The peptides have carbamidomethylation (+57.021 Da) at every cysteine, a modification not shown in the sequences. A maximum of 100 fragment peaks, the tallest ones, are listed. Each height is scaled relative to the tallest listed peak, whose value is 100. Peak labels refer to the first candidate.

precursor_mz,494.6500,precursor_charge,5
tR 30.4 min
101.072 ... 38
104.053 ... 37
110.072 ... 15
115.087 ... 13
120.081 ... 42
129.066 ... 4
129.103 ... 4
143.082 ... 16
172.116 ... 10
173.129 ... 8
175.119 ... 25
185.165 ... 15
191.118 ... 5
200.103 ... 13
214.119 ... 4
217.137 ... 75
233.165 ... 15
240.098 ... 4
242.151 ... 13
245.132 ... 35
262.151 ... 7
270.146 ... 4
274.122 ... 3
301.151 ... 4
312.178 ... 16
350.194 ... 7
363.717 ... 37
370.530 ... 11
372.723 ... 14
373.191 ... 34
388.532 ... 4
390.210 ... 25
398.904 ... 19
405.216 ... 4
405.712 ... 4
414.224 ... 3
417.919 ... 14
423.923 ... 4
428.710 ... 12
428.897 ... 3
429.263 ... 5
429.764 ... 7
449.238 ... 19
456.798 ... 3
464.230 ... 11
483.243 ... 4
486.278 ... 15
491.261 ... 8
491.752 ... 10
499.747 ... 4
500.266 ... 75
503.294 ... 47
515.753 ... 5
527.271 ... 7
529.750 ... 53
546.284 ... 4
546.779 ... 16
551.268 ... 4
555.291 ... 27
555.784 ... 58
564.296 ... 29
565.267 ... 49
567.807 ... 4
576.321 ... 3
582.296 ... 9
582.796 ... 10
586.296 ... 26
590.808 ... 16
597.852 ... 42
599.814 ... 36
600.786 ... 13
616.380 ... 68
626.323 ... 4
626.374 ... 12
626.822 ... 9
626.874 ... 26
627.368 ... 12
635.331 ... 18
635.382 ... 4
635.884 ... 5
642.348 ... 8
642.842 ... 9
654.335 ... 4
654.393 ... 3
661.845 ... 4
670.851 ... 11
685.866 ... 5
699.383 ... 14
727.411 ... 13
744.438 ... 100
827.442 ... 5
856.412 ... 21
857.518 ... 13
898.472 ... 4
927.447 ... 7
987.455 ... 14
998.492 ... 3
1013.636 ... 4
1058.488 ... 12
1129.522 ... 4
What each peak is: 175.119 = y1; 312.178 = y2; 449.238 = y3; 586.296 = y4; 699.383 = y5; 350.194 = y5(2+); 827.442 = y6; 414.224 = y6(2+); 898.472 = y7; 500.266 = y8(2+); 564.296 = y9(2+); 599.814 = y10(2+); 635.331 = y11(2+); 670.851 = y12(2+); 654.335 = b5; 856.412 = b7; 428.710 = b7(2+); 987.455 = b8; 1058.488 = b9; 529.750 = b9(2+); 1129.522 = b10; 565.267 = b10(2+); 600.786 = b11(2+); 405.712 = y6-NH3(2+); 491.261 = y8-H2O(2+); 491.752 = y8-NH3(2+); 555.291 = y9-H2O(2+); 555.784 = y9-NH3(2+); 590.808 = y10-H2O(2+); 626.323 = y11-H2O(2+); 626.822 = y11-NH3(2+); 661.845 = y12-H2O(2+); 233.165 = a2; 115.087 = AA-CO internal; 143.082 = AA internal; 200.103 = AQ internal; 214.119 = AAA internal; 242.151 = LQ internal; 274.122 = AMA internal; 301.151 = AQT internal; 101.072 = immonium Q; 104.053 = immonium M; 110.072 = immonium H; 120.081 = immonium F
Best hit: FLQHQMAMAAAAAQTAQLHHHR [99%]
Modifications: none; Elemental formula: C106H165N37O28S2; Mass error: +2.8 ppm; Cleavages seen: 16 of 21; Taxon: Homo sapiens

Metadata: The specimen is from Homo sapiens. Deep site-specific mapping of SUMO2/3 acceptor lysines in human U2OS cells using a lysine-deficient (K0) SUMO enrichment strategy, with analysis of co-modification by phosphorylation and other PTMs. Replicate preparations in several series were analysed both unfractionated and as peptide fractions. The enzyme used for digestion was trypsin. The method of fragmentation was HCD.